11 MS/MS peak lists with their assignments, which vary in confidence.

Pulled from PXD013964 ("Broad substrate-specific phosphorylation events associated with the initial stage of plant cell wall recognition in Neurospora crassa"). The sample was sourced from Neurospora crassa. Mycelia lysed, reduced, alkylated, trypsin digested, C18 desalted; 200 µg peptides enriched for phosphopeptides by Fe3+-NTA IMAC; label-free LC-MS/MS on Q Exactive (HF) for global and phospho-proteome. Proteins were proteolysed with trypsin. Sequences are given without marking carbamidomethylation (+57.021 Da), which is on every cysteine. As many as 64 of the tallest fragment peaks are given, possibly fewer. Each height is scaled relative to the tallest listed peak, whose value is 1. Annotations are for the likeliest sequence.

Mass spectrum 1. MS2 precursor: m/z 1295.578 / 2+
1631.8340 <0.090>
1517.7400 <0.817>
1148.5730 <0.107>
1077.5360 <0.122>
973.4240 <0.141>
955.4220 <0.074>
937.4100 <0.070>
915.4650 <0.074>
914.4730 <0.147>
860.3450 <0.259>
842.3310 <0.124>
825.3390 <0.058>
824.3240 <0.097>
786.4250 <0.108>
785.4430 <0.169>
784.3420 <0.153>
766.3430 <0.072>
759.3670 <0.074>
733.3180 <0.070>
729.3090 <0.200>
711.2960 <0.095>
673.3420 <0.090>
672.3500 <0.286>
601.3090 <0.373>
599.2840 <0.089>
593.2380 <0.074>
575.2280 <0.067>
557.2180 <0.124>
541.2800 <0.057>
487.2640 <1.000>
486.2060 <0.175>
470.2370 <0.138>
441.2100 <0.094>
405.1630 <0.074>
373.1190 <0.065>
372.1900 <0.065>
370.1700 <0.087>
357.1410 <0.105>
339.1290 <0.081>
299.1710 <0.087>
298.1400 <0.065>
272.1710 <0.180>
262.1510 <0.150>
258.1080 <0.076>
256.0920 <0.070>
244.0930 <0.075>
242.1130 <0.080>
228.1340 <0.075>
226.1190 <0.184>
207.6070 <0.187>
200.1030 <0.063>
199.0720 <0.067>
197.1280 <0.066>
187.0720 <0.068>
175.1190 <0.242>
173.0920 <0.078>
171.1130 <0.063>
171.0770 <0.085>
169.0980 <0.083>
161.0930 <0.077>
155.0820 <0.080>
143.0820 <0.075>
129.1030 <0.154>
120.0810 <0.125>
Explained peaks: {"175.1190": "y1 +R", "262.1510": "y2 +S", "487.2640": "y4 +PQ", "601.3090": "y5 +N", "672.3500": "y6 +A", "914.4730": "y8 +EL", "1077.5360": "y9 +Y", "1148.5730": "y10 +A", "1517.7400": "y14", "759.3670": "y14^2", "187.0720": "b2 +AD", "470.2370": "y4-NH3", "256.0920": "b3-H2O", "357.1410": "b4-H2O", "729.3090": "b8-H3PO4", "860.3450": "b9-H3PO4", "973.4240": "b10-H3PO4", "155.0820": "PG internal", "200.1030": "QA internal", "226.1190": "PQ internal", "242.1130": "PGS internal", "299.1710": "LAN internal", "441.2100": "PGSQA internal"}
What it could be:
1) ADSTLS(ph)DGMLPGSQAYELANPQSR isolated at M+2	45%
2) ADS(ph)TLSDGMLPGSQAYELANPQSR isolated at M+2	35%
3) ADST(ph)LSDGMLPGSQAYELANPQSR isolated at M+2	15%
From protein: WD repeat protein (NCU06039, Q7S4E6)
Precursor neutral mass: 2589.141 Da (M+2 peak)

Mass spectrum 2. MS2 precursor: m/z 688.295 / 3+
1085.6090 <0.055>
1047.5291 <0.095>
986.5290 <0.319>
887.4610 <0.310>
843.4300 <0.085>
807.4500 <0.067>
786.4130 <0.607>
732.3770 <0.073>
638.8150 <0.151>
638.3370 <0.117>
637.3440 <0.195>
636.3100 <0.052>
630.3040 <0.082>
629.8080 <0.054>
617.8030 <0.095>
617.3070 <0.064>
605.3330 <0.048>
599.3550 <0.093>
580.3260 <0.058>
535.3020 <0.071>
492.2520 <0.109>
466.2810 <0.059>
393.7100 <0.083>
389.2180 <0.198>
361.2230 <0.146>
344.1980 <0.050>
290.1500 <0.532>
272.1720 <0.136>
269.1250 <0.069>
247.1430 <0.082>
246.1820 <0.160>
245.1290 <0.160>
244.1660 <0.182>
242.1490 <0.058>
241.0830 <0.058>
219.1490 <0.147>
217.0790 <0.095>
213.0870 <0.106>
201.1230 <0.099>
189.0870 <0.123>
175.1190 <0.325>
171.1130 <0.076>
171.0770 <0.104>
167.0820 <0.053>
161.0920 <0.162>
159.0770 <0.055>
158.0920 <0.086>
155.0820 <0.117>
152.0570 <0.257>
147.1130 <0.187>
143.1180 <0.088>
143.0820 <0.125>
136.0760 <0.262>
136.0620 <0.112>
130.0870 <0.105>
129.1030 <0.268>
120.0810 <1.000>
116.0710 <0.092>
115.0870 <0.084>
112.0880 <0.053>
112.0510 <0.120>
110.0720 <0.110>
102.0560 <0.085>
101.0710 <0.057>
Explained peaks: {"147.1130": "y1 +K", "246.1820": "y2 +V", "492.2520": "y4 +MD", "605.3330": "y5 +I", "189.0870": "b2 +TS", "129.1030": "y1-H2O", "130.0870": "y1-NH3", "171.0770": "b2-H2O", "161.0920": "a2", "112.0880": "R-NH3 immonium"}
What it could be:
1) TSASRVDS(ph)DDDDLIMDVK isolated at M+1	55%
2) TSAS(ph)RVDSDDDDLIMDVK isolated at M+1	25%
3) TS(ph)ASRVDSDDDDLIMDVK isolated at M+1	5%
From protein: Rad60/SUMO-like domain-containing protein (NCU07957, Q7S928)
Precursor neutral mass: 2061.863 Da (M+1 peak)

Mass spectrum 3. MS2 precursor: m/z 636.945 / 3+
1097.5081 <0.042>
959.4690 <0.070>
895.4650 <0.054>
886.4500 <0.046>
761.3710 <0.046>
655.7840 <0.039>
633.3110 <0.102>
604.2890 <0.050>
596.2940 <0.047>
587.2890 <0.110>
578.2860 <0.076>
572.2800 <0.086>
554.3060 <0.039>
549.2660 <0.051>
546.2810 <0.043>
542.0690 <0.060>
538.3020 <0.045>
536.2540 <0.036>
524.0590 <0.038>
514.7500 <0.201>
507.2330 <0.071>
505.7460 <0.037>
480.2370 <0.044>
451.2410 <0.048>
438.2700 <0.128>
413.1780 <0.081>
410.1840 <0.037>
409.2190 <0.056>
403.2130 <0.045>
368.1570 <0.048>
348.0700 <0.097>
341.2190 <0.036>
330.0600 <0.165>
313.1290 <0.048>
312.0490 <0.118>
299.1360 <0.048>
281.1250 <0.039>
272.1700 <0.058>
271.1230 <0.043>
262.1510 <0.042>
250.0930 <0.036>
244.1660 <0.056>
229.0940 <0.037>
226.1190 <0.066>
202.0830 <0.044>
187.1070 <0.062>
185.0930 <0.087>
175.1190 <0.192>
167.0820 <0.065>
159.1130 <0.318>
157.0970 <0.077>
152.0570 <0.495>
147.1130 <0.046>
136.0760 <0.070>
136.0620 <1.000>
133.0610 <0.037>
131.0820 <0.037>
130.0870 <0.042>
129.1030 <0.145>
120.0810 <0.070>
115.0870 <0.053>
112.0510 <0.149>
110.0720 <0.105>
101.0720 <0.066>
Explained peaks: {"175.1190": "y1 +R", "262.1510": "y2 +S", "409.2190": "y3 +F", "546.2810": "y4 +H", "633.3110": "y5 +S", "761.3710": "y6 +Q", "959.4690": "y8 +PT", "480.2370": "y8^2", "655.7840": "y11^2 +PSS(ph)", "187.1070": "b2 +SV", "514.7500": "y9-H3PO4^2", "159.1130": "a2", "604.2890": "prec-H3PO4^3", "281.1250": "PSN-H2O internal", "299.1360": "PSN internal", "413.1780": "PSNN internal", "101.0720": "Q immonium", "110.0720": "H immonium", "120.0810": "F immonium"}
What it could be:
1) SVPSNNPSS(ph)PTQSHFSR	95%
Chemical formula: C76H118N25O31P
Bonds covered: 9 of 16
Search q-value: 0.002
From protein: RNA binding protein Jsn1 (NCU06199, Q7SBC4)
Precursor neutral mass: 1907.813 Da

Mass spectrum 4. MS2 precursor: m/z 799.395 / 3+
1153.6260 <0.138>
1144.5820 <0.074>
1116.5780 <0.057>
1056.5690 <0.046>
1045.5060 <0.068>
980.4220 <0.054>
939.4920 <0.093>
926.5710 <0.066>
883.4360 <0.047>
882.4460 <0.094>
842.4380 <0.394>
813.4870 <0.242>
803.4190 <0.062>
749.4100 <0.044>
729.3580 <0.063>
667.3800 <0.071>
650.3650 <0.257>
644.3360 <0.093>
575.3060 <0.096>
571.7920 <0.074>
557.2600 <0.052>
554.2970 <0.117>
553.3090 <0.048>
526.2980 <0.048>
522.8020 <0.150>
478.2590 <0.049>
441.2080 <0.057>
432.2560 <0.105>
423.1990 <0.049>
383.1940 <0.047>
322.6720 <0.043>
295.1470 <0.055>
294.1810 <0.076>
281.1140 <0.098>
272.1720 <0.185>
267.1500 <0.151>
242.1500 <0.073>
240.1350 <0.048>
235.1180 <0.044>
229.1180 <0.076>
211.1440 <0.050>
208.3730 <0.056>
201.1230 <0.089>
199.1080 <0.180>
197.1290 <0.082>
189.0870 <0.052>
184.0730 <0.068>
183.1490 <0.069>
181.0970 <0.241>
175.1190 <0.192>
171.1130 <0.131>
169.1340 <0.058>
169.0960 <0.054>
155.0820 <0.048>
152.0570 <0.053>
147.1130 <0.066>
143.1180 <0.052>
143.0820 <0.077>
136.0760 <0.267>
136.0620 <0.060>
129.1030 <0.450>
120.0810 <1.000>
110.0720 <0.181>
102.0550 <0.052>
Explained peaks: {"175.1190": "y1 +R", "432.2560": "y4 +LSG", "644.3360": "y6 +PD", "322.6720": "y6^2", "842.4380": "y8 +PT", "478.2590": "y9^2 +L", "1056.5690": "y10 +T", "1153.6260": "y11 +P", "980.4220": "b9", "882.4460": "b9-H3PO4", "1045.5060": "b10-H3PO4", "1144.5820": "b11-H3PO4", "136.0760": "Y immonium"}
What it could be:
1) GRGLS(ph)INSDYVPTLPTPDLSGR isolated at M+1	60%
2) GRGLSINS(ph)DYVPTLPTPDLSGR isolated at M+1	30%
From protein: DH domain-containing protein (NCU10282, A7UW66)
Precursor neutral mass: 2395.163 Da (M+1 peak)

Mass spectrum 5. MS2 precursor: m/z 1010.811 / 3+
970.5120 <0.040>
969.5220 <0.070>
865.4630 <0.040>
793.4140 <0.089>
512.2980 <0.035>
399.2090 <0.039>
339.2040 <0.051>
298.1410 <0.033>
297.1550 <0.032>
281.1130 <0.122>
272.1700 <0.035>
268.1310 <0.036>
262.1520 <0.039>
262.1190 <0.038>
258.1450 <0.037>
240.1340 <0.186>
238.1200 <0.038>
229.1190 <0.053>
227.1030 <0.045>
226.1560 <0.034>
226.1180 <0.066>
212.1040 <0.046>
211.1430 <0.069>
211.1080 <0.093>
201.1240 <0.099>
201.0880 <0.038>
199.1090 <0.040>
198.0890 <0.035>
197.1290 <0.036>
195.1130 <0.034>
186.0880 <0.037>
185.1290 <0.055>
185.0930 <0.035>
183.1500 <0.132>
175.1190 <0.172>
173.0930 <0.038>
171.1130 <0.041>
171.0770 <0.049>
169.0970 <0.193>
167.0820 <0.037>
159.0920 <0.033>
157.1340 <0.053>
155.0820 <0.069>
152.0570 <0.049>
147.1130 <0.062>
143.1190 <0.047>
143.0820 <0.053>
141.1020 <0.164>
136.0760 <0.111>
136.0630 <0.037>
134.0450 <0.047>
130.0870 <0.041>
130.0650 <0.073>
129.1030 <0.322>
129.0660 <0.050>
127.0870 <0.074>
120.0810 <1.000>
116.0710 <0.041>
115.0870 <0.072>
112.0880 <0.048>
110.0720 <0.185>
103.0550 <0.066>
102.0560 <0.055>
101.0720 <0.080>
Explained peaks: none made
What it could be: no confident match
Precursor neutral mass: 3029.411 Da

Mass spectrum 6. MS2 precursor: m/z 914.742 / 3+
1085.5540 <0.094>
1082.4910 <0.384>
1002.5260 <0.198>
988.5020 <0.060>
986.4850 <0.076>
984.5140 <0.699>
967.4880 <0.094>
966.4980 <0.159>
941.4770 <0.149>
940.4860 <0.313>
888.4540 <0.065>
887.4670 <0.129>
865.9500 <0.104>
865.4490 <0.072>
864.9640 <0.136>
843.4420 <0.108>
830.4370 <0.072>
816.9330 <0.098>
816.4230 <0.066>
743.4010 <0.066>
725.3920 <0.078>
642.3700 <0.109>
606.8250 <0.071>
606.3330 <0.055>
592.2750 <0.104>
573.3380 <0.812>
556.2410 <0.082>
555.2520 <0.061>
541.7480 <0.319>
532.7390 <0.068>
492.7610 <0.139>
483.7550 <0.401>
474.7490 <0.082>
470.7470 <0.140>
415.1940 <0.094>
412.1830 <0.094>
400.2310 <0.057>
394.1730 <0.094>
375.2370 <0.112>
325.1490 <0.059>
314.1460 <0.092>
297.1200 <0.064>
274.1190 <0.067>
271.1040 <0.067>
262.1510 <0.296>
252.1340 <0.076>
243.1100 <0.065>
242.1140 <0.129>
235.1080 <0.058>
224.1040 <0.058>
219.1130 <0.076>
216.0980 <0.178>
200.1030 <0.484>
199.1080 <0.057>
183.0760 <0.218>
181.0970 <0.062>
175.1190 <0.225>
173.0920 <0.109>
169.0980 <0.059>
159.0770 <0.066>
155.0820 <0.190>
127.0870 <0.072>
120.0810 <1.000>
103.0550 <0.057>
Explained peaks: {"175.1190": "y1 +R", "262.1510": "y2 +S", "375.2370": "y3 +L", "573.3380": "y5 +PT", "1082.4910": "y10", "541.7480": "y10^2", "592.2750": "y11^2 +T", "200.1030": "b2 +AQ", "314.1460": "b3 +N", "415.1940": "b4 +T", "743.4010": "y7-H3PO4", "830.4370": "y8-H3PO4", "887.4670": "y9-H3PO4", "984.5140": "y10-H3PO4", "492.7610": "y10-H3PO4^2", "532.7390": "y10-H2O^2", "1085.5540": "y11-H3PO4", "183.0760": "b2-NH3", "297.1200": "b3-NH3", "555.2520": "b6-H2O", "556.2410": "b6-NH3", "127.0870": "PG-CO internal", "155.0820": "PG internal", "159.0770": "TG internal", "173.0920": "AT internal", "181.0970": "TP-H2O internal", "199.1080": "TP internal", "216.0980": "NT internal", "219.1130": "FA internal", "224.1040": "PGS-H2O internal", "235.1080": "SF internal", "242.1140": "PGS internal", "243.1100": "QN internal", "120.0810": "F immonium"}
What it could be:
1) AQNTGTSTGSFGSGSFATPGSTS(ph)PTLSR isolated at M+1	75%
2) AQNTGTSTGSFGSGSFATPGST(ph)SPTLSR isolated at M+1	10%
From protein: EF hand domain-containing protein (NCU09469, Q7SC12)
Precursor neutral mass: 2741.204 Da (M+1 peak)

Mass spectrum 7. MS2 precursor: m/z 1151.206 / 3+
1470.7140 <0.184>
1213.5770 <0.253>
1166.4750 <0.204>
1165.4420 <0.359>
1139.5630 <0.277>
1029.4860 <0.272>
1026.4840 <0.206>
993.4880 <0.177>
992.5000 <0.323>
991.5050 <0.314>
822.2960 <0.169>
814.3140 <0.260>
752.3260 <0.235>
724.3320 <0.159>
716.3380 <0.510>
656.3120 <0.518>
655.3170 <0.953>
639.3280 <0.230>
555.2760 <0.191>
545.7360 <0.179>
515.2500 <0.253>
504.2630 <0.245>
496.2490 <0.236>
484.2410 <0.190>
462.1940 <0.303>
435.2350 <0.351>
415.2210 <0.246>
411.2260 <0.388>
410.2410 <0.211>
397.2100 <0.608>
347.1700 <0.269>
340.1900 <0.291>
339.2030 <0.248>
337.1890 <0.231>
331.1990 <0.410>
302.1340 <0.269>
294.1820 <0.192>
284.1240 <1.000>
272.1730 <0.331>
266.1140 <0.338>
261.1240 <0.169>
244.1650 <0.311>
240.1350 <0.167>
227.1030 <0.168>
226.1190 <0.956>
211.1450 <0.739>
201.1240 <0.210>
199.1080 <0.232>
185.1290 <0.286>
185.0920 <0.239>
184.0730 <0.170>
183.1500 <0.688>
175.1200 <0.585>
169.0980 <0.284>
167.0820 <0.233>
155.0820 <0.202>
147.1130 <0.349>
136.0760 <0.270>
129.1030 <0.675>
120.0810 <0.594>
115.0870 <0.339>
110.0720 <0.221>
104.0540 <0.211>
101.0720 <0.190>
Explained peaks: {"175.1200": "y1 +R", "435.2350": "y3 +PY", "814.3140": "y6 +PDS(ph)", "199.1080": "b2 +TP", "484.2410": "b5 +SPT", "1165.4420": "b10", "716.3380": "y6-H3PO4", "101.0720": "Q immonium", "136.0760": "Y immonium"}
What it could be:
1) TPSPTEES(ph)QQPQIAIVPIEAVEIVPDS(ph)PYR isolated at M+1	30%
2) TPS(ph)PTEESQQPQIAIVPIEAVEIVPDS(ph)PYR isolated at M+1	30%
3) T(ph)PSPTEESQQPQIAIVPIEAVEIVPDS(ph)PYR isolated at M+1	15%
4) TPSPT(ph)EESQQPQIAIVPIEAVEIVPDS(ph)PYR isolated at M+1	10%
From protein: Protein stu-1 (stu-1, Q7S9L2)
Precursor neutral mass: 3450.596 Da (M+1 peak)

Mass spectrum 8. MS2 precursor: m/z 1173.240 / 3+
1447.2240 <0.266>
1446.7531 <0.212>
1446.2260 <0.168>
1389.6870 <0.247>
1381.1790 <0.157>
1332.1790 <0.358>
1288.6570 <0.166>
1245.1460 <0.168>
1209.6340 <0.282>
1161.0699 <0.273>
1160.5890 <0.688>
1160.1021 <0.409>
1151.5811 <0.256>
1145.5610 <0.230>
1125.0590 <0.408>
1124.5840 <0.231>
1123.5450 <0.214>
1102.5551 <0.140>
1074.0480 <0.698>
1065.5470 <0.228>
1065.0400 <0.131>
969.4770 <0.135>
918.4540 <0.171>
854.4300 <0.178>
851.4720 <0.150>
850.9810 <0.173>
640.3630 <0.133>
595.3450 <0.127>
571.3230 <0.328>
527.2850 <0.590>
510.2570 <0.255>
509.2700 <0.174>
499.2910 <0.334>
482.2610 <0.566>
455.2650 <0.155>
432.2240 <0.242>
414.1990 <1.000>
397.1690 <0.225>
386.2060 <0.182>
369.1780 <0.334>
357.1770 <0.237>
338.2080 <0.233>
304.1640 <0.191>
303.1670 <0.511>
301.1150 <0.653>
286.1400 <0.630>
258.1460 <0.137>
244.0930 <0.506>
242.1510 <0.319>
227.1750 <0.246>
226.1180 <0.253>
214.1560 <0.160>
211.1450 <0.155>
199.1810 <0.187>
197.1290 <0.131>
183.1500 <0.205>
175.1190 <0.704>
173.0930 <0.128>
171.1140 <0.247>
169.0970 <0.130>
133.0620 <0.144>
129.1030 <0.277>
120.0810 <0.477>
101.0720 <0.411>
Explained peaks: {"175.1190": "y1 +R", "304.1640": "y2 +E", "432.2240": "y3 +Q", "1381.1790": "y27^2", "171.1140": "b2 +LG", "286.1400": "b3 +D", "414.1990": "b4 +Q", "527.2850": "b5 +L", "640.3630": "b6 +L", "854.4300": "y16-H3PO4^2", "918.4540": "y18-H3PO4^2", "1074.0480": "y21-H3PO4^2", "1124.5840": "y22-H3PO4^2", "1160.1021": "y23-H3PO4^2", "1209.6340": "y24-H3PO4^2", "1245.1460": "y25-H3PO4^2", "1288.6570": "y26-H3PO4^2", "1332.1790": "y27-H3PO4^2", "1389.6870": "y28-H3PO4^2", "1446.2260": "y29-H3PO4^2", "397.1690": "b4-NH3", "509.2700": "b5-H2O", "510.2570": "b5-NH3", "258.1460": "a3", "386.2060": "a4", "499.2910": "a5", "173.0930": "AT internal", "183.1500": "PL-CO internal", "199.1810": "LL-CO internal", "211.1450": "PL internal", "214.1560": "QL-CO internal", "227.1750": "LL internal", "242.1510": "QL internal", "244.0930": "DQ internal", "301.1150": "GDQ internal", "357.1770": "DQL internal", "101.0720": "Q immonium", "120.0810": "F immonium"}
What it could be:
1) LGDQLLDSSAVATPLTGAGGSSTFS(ph)LVTRNSQER isolated at M+2	20%
2) LGDQLLDSSAVATPLTGAGGSS(ph)TFSLVTRNSQER isolated at M+2	20%
3) LGDQLLDSSAVATPLTGAGGS(ph)STFSLVTRNSQER isolated at M+2	20%
4) LGDQLLDSSAVATPLTGAGGSSTFSLVTRNS(ph)QER isolated at M+2	15%
Precursor neutral mass: 3516.698 Da (M+2 peak)

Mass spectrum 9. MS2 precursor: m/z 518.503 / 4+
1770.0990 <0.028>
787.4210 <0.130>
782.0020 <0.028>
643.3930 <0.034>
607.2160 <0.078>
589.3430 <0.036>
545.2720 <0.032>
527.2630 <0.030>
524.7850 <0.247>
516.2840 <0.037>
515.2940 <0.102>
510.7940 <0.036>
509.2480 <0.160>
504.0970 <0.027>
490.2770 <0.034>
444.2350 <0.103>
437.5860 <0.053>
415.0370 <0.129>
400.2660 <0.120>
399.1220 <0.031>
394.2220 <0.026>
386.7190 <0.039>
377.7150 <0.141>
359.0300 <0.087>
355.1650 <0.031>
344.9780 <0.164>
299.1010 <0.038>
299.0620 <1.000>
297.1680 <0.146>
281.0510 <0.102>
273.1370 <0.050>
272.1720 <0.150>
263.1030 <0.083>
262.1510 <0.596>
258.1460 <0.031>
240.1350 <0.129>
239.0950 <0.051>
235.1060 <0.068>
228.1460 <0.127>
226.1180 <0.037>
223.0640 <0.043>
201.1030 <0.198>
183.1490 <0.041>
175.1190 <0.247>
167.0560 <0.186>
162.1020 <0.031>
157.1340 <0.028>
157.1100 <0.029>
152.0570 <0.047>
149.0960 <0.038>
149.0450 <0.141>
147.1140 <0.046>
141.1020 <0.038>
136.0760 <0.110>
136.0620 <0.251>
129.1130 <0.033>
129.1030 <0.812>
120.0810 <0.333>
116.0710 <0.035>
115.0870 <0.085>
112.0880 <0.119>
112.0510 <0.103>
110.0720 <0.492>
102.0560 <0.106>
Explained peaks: {"175.1190": "y1 +R", "262.1510": "y2 +S", "545.2720": "y5 +PAD", "273.1370": "y5^2", "524.7850": "y9^2", "228.1460": "b2 +RA", "607.2160": "b5 +S(ph)PD", "509.2480": "b13^3", "157.1100": "y1-H2O", "527.2630": "y5-H2O", "297.1680": "b3-H3PO4", "394.2220": "b4-H3PO4", "129.1130": "a1", "102.0560": "E immonium", "110.0720": "H immonium", "112.0880": "R-NH3 immonium"}
What it could be:
1) RAS(ph)PDASEKPLRHPADSR isolated at M+1	85%
Chemical formula: C82H137N30O31P
Bonds covered: 6 of 17
From protein: VOC domain-containing protein (NCU02429, Q7S3Y0)
Precursor neutral mass: 2069.983 Da (M+1 peak)

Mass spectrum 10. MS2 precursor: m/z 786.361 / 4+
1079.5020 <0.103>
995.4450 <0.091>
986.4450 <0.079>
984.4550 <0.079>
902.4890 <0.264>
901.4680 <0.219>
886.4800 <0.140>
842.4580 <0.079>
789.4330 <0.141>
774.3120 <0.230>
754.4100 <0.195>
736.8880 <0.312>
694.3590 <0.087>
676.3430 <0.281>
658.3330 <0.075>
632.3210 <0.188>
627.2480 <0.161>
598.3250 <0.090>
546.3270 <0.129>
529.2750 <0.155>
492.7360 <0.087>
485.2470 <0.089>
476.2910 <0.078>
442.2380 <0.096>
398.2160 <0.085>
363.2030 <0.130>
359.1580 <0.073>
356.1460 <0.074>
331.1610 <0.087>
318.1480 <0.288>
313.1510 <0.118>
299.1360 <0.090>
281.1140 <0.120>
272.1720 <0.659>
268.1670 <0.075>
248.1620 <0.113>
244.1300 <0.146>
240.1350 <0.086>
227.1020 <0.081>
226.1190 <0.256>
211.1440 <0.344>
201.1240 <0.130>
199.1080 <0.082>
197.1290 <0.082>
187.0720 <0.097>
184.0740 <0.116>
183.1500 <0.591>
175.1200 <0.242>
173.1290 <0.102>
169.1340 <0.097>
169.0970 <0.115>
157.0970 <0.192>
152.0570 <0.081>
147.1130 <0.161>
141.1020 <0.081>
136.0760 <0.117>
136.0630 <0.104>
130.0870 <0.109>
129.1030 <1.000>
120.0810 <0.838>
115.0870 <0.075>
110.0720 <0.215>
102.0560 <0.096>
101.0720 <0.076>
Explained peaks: {"175.1200": "y1 +R", "272.1720": "y2 +P", "627.2480": "y5 +STS(ph)", "774.3120": "y6 +F", "984.4550": "y8 +PL", "492.7360": "y8^2", "157.0970": "b2 +GV", "244.1300": "b3 +S", "359.1580": "b4 +D", "754.4100": "b8", "995.4450": "b19^2", "1079.5020": "b21^2 +PA", "442.2380": "y4-H3PO4", "529.2750": "y5-H3PO4", "676.3430": "y6-H3PO4", "789.4330": "y7-H3PO4", "886.4800": "y8-H3PO4", "226.1190": "b3-H2O", "986.4450": "b19-H2O^2", "129.1030": "a2", "331.1610": "a4", "141.1020": "AP-CO internal", "169.0970": "AP internal", "169.1340": "PV-CO internal", "183.1500": "PL-CO internal", "197.1290": "PV internal", "199.1080": "TP internal", "211.1440": "PL internal", "227.1020": "PE internal", "268.1670": "PVA internal", "356.1460": "PEE internal", "102.0560": "E immonium", "110.0720": "H immonium", "120.0810": "F immonium"}
What it could be:
1) GVSDKPVAPEEMSPHPDDTPAPLFSTS(ph)PR isolated at M+1	85%
2) GVSDKPVAPEEMSPHPDDTPAPLFST(ph)SPR isolated at M+1	5%
Chemical formula: C133H206N35O49PS
Bonds covered: 10 of 28
From protein: Extragenic suppressor of kinetochore protein 1 (NCU15835, V5IMC7)
Precursor neutral mass: 3141.415 Da (M+1 peak)

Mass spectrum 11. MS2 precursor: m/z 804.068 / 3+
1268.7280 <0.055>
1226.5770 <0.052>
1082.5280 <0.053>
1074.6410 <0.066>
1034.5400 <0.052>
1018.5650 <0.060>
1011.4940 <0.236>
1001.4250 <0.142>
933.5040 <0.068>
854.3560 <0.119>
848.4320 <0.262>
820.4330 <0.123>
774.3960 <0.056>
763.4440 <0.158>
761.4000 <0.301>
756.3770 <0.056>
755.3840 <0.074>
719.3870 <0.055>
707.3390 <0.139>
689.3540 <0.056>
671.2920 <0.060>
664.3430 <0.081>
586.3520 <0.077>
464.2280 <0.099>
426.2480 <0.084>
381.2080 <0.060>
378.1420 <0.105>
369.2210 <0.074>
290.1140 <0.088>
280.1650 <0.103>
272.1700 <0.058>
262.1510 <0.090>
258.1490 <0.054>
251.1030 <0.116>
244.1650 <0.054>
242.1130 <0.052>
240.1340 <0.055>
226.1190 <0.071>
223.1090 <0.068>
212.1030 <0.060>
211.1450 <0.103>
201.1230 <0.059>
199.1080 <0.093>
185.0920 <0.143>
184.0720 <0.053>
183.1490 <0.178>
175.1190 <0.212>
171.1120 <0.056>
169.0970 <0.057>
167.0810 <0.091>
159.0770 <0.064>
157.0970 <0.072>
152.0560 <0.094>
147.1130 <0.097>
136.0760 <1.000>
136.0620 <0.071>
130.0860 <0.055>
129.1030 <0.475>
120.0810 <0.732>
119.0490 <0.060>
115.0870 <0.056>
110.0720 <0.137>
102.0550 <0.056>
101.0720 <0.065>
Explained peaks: {"147.1130": "y1 +K", "707.3390": "y6", "820.4330": "y7 +I", "933.5040": "y8 +L", "1034.5400": "y9 +T", "211.1450": "b2 +PI", "378.1420": "b3 +S(ph)", "129.1030": "y1-H2O", "130.0860": "y1-NH3", "258.1490": "y2-H2O", "280.1650": "b3-H3PO4", "183.1490": "a2", "102.0550": "E immonium"}
What it could be:
1) PIS(ph)PTKPTAGTSASTLISNMVEK	85%
Chemical formula: C100H173N26O38PS
Bonds covered: 7 of 22
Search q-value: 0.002
From protein: Borealin N-terminal domain-containing protein (NCU02983, Q1K945)
Precursor neutral mass: 2409.182 Da